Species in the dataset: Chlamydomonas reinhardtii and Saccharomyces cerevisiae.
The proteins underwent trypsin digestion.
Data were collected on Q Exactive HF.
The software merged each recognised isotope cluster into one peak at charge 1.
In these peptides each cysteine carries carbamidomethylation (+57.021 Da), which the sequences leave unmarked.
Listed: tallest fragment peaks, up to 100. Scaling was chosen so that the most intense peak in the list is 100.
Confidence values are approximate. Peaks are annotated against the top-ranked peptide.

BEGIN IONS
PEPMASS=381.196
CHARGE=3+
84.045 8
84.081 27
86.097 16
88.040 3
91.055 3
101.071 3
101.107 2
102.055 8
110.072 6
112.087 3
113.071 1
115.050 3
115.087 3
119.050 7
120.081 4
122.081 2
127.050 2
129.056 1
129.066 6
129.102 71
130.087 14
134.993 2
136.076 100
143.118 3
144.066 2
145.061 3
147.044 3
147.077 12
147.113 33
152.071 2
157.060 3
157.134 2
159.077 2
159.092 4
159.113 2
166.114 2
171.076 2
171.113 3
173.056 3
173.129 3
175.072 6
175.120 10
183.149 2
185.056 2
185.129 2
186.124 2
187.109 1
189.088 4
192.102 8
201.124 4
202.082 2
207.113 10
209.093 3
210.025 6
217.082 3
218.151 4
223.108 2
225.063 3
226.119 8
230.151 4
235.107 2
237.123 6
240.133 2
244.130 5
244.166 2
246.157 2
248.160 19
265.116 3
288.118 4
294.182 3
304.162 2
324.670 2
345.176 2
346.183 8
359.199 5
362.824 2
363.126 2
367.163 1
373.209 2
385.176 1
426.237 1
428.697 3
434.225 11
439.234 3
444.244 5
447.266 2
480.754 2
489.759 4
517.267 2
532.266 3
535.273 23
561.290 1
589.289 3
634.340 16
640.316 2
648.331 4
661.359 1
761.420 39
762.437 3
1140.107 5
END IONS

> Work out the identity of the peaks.
| m/z | ion |
|---|---|
| 147.113 | y1 +K |
| 248.160 | y2 +T |
| 434.225 | y4 +GE |
| 535.273 | y5 +T |
| 634.340 | y6 +V |
| 762.437 | y7 +K |
| 439.234 | y8 2+ +D |
| 489.759 | y9 2+ +T |
| 265.116 | b2 +YT |
| 129.102 | y1-H2O |
| 130.087 | y1-NH3 |
| 230.151 | y2-H2O |
| 517.267 | y5-H2O |
| 373.209 | y7-NH3 2+ |
| 480.754 | y9-H2O 2+ |
| 237.123 | a2 |
| 288.118 | internal TGE |
| 345.176 | internal TDK |
| 444.244 | internal TDKV |
| 84.045 | imm. E-H2O |
| 84.081 | imm. K-NH3 |
| 88.040 | imm. D |
| 101.107 | imm. K |
| 102.055 | imm. E |
| 136.076 | imm. Y |

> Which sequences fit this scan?
YTDKVTGETK, probability 99%

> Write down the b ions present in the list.
b2.